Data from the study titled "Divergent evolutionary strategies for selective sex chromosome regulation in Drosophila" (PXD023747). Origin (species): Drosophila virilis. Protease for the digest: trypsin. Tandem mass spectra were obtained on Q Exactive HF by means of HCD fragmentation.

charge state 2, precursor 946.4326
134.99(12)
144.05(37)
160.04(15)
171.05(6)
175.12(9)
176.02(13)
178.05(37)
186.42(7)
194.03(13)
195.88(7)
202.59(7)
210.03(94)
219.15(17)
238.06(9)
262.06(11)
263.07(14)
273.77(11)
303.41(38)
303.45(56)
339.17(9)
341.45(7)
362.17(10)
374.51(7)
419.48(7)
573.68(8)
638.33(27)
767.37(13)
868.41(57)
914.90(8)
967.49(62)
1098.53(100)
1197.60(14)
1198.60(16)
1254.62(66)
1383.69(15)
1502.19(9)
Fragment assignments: 1098.53 -> y9 | 1254.62 -> y11 | 967.49 -> y8 | 868.41 -> y7 | 638.33 -> y5 | 219.15 -> a2 | 1198.60 -> y10+i | 1197.60 -> y10 | 263.07 -> internal DM[+15.9949] | 767.37 -> y6 | 362.17 -> b3 | 175.12 -> y1
Match: FVDM[+15.9949]EGVMVTEAQYTR 99%
Modifications: oxidation on M4
Formula: C81H126N20O28S2
Calculated mass: 1890.8492 Da
Precursor error: +0.8 ppm
Share of listed intensity explained: 48%
Bond coverage: 9 of 15
Protein: Nuclear nucleic acid-binding protein C1D (Dvir\GJ18423, B4MCF6)
Protein's organism: Drosophila virilis
Neutral mass: 1890.851 Da
Stretches of unproven order: F1-D3, M4-E5, A12-T15